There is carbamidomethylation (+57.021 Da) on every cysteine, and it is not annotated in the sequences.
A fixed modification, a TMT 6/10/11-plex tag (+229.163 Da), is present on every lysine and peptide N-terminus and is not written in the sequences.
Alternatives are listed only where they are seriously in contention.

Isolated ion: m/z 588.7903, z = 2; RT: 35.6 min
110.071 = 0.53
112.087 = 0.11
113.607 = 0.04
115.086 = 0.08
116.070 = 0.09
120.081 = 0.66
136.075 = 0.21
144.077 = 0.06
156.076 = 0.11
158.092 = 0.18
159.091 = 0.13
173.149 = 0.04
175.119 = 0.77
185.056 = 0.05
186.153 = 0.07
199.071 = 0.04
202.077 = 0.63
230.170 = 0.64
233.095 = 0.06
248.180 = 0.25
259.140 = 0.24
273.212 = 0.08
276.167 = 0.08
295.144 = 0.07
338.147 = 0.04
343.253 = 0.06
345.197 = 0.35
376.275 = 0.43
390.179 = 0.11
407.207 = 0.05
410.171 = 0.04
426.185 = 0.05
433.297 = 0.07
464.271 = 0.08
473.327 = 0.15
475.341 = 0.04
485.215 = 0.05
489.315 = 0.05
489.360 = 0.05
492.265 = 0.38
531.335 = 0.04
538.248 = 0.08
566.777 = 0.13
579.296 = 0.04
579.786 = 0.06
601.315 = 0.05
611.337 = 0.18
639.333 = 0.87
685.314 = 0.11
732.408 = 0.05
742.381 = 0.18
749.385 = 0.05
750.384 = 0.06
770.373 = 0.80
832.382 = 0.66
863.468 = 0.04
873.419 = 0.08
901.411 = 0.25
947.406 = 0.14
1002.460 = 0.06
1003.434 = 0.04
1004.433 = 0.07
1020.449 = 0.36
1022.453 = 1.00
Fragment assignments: 112.087: immonium R-NH3; 120.081: immonium F; 158.092: y1-NH3; 175.119: y1; 230.170: cleaved tag; 233.095: internal MT; 259.140: y2-NH3; 276.167: y2; 295.144: internal FF; 345.197: b1; 390.179: y3-NH3; 407.207: y3; 426.185: internal FFM; 464.271: a2; 492.265: b2; 538.248: y4; 579.786: precursor-H2O++; 611.337: a3; 639.333: b3; 685.314: y5; 742.381: a4; 770.373: b4; 832.382: y6; 873.419: a5; 901.411: b5; 1002.460: b6
Putative peptide: DFFMMTR
Est. probability: 0.99
Alternatives: -
Mods: only the fixed ones
Chemical formula: C50[13C]4H82N11[15N]O13S2
Monoisotopic mass: 1175.5670 Da
Precursor error: -0.8 ppm
Precursor neutral mass: 1175.566 Da
Stretches of unproven order: none

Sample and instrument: The sample was prepared from Chryseobacterium sp. P567. Sample details: strain: WX1; material: cells; time: 24 h; medium: doxycycline degradation medium. Protease: trypsin. Spectra were recorded on Orbitrap Exploris 480 using HCD fragmentation.